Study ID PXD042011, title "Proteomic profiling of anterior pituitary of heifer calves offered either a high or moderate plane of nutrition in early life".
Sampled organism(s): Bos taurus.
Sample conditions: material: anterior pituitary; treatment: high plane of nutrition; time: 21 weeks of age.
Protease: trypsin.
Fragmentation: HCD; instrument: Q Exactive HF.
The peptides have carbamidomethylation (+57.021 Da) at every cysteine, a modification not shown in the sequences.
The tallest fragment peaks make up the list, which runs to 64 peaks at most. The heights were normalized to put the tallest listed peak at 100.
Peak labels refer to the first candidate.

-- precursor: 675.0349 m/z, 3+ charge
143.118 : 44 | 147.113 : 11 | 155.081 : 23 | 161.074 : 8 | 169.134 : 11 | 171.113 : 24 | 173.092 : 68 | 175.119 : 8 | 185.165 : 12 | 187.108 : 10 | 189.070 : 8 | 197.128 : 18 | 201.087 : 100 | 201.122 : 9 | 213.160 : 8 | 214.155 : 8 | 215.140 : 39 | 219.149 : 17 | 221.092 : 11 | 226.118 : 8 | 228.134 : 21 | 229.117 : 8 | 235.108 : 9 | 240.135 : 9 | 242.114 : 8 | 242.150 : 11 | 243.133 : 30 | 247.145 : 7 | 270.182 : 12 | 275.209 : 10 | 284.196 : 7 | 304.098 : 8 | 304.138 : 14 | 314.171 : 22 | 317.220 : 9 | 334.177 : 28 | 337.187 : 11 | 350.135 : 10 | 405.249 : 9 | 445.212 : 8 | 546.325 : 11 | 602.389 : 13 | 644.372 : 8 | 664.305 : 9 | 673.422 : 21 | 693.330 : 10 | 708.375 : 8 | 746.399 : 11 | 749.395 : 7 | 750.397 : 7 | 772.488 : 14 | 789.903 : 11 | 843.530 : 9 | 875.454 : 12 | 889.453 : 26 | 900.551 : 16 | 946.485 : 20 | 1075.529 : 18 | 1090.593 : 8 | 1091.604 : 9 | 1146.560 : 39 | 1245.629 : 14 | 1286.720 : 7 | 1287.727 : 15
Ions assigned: 147.113 is y1, 214.155 is a2, 242.150 is b2, 317.220 is y3, 602.389 is y6, 664.305 is b6, 673.422 is y7, 772.488 is y8, 843.530 is y9, 900.551 is y10
Match: QLGMAYVSATTGAVATALGLK
Probability: 90%
PTMs: none
Elemental formula: C89H151N23O28S
Share of listed intensity explained: 12%
Bond coverage: 9 of 20
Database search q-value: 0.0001
From protein: Sideroflexin-3 (SFXN3, A6QP55)
Position in protein: 145-165
Species: Bos taurus
Neutral mass: 2022.083 Da
Order not shown by the fragments: Q1-L2, G3-Y6, V7-T11, T16-L18, G19-L20